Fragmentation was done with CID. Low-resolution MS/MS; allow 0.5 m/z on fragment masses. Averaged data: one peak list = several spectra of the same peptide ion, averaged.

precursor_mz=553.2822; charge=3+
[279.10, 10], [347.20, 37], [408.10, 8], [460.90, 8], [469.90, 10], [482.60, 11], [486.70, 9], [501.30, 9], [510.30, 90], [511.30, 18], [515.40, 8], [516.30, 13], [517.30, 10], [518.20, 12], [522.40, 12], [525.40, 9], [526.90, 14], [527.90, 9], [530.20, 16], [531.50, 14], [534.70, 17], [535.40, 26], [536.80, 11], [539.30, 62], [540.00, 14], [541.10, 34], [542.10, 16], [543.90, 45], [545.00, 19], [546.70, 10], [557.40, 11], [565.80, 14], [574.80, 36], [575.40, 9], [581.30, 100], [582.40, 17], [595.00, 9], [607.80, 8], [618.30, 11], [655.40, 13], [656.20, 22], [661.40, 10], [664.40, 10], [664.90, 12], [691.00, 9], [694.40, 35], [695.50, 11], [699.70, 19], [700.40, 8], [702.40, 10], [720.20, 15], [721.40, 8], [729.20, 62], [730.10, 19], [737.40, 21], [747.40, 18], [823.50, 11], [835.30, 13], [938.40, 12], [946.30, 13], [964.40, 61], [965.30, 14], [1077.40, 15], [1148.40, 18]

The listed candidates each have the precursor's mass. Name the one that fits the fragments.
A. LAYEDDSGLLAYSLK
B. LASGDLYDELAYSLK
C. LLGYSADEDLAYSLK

B fits best. How many b and y ions does each candidate match? 9 for A, 16 for B and 12 for C.

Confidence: 0.99
Peak labels: 347.20 y3; 510.30 y4; 581.30 y5; 694.40 y6; 823.50 y7; 938.40 y8; 469.90 y8++; 607.80 y10++; 737.40 y13++; 557.40 b6; 835.30 b8; 964.40 b9; 482.60 b9++; 1077.40 b10; 574.80 b11++; 699.70 b13++; 460.90 y8-H2O++; 530.20 b10-H2O++; 565.80 b11-H2O++; 747.40 b14-H2O++; 539.30 b10++ or b6-H2O; 511.30 y4 13C; 582.40 y5 13C; 695.50 y6 13C; 965.30 b9 13C